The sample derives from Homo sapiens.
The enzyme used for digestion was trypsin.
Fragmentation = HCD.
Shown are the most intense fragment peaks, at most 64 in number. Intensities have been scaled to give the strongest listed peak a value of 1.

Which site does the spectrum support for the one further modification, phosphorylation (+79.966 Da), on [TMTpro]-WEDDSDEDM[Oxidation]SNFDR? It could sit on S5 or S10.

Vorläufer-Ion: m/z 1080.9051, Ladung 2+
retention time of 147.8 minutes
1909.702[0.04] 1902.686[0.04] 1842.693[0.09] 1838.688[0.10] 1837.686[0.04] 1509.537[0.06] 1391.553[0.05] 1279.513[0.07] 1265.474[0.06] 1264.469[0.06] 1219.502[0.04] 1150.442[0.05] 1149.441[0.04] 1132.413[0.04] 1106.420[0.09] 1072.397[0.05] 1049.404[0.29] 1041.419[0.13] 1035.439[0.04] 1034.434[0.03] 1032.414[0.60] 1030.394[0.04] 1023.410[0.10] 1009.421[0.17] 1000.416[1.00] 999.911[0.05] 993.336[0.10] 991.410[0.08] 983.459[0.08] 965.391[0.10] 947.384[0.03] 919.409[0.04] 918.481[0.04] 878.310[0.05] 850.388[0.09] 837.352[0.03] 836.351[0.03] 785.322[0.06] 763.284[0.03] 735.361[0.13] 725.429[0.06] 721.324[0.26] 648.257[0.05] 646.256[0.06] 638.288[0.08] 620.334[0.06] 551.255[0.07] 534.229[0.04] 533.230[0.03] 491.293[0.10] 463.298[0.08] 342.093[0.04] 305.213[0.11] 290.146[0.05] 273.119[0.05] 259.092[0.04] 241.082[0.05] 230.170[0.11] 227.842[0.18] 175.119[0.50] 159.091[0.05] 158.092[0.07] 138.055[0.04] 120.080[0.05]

Take y5 at 638.288, y6 at 785.322 and b6 at 1132.413: this evidence fits S5 and not S10. The modification is assigned to S5: [TMTpro]-WEDDS[Phospho]DEDM[Oxidation]SNFDR.

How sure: firm
Explained peaks: 175.119 (y1) | 290.146 (y2) | 551.255 (y4) | 638.288 (y5) | 785.322 (y6) | 491.293 (b1) | 620.334 (b2) | 735.361 (b3) | 850.388 (b4) | 1132.413 (b6) | 158.092 (y1-NH3) | 273.119 (y2-NH3) | 534.229 (y4-NH3) | 721.324 (y6-CH4SO) | 836.351 (y7-CH4SO) | 965.391 (y8-CH4SO) | 919.409 (b5-H3PO4) | 1034.434 (b6-H3PO4) | 463.298 (a1) | 1072.397 (precursor-NH3^2+) | 120.080 (imm. F) | 159.091 (imm. W) | 305.213 (tag ion) | 837.352 (y7-CH4SO M+1) | 1035.439 (b6-H3PO4 M+1)